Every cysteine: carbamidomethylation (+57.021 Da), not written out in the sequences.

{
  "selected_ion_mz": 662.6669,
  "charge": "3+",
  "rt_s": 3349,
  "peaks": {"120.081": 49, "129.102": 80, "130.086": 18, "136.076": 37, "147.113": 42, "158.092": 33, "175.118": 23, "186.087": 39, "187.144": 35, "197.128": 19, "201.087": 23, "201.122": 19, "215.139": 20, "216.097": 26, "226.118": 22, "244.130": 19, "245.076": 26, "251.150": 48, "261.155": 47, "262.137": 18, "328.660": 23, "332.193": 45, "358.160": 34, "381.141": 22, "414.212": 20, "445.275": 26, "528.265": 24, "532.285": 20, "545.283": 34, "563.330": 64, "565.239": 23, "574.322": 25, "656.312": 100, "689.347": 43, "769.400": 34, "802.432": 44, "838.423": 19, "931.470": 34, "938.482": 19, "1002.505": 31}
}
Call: LHYNQLSQAELDELANK
Certainty: 0.99
Modifications: none | Elemental formula: C86H136N24O30 | Calculated monoisotopic mass: 1984.9854 Da | Neutral mass: 1984.979 Da
Assigned peaks:
147.113 → y1 +K
261.155 → y2 +N
332.193 → y3 +A
445.275 → y4 +L
574.322 → y5 +E
689.347 → y6 +D
802.432 → y7 +L
931.470 → y8 +E
1002.505 → y9 +A
251.150 → b2 +LH
414.212 → b3 +Y
656.312 → b5 +NQ
328.660 → b5^2
769.400 → b6 +L
129.102 → y1-H2O
130.086 → y1-NH3
244.130 → y2-NH3
838.423 → b7-H2O
158.092 → AN-CO internal
186.087 → AN internal
201.087 → AE internal
201.122 → LS internal
216.097 → SQ internal
245.076 → DE internal
358.160 → ELD internal
136.076 → Y immonium

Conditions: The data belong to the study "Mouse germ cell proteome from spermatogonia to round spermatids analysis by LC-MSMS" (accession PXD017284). Species: Mus musculus. Conditions of this sample: material: male germ cells; time: round spermatids; fraction: fraction 1. Cleavage enzyme: trypsin. How were the spectra acquired? On Q Exactive HF, using HCD.